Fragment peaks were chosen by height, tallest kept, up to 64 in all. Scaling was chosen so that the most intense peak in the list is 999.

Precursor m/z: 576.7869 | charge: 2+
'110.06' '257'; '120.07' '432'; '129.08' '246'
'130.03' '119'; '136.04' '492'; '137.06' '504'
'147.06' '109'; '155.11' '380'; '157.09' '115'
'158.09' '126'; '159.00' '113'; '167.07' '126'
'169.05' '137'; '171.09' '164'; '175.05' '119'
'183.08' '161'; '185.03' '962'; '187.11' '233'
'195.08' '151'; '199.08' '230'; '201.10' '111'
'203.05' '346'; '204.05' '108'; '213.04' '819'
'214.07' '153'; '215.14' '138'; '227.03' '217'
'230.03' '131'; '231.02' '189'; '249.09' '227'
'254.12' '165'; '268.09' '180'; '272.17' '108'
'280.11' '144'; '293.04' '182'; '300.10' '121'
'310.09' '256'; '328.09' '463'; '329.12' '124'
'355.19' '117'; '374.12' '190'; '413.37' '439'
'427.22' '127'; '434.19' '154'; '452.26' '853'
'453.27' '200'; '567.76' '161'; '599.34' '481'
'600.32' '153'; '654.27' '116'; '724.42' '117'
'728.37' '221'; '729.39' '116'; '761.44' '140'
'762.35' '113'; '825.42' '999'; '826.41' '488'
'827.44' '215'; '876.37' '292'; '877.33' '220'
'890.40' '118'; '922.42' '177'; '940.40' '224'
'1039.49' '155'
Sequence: DPDPEFPTVK(+8.01) [firm, 99%]
Elemental formula: C46[13C]6H77N9[15N]2O18
Matched intensity: 56%
Species: Homo sapiens
Neutral mass: 1151.559 Da
Labelled peaks: 120.07 [immonium F], 137.06 [y(1)-H2O+], 155.11 [y(1)+], 185.03 [a(2)+], 195.08 [b(2)-H2O+], 213.04 [b(2)+], 254.12 [y(2)+], 300.10 [a(3)+], 310.09 [b(3)-H2O+], 328.09 [b(3)+], 355.19 [y(3)+], 413.37 [y(7)++], 452.26 [y(4)+], 453.27 [y(4)+ M+1], 567.76 [prec-H2O++], 599.34 [y(5)+], 600.32 [y(5)+ M+1], 728.37 [y(6)+], 729.39 [y(6)+ M+1], 825.42 [y(7)+], 826.41 [y(7)+ M+1], 922.42 [y(8)-H2O+], 940.40 [y(8)+]

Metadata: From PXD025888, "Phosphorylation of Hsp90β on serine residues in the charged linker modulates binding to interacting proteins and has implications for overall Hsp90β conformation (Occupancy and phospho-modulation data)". Organism(s): Homo sapiens. Run on Orbitrap Fusion. Fragment m/z values are accurate only to about 0.5.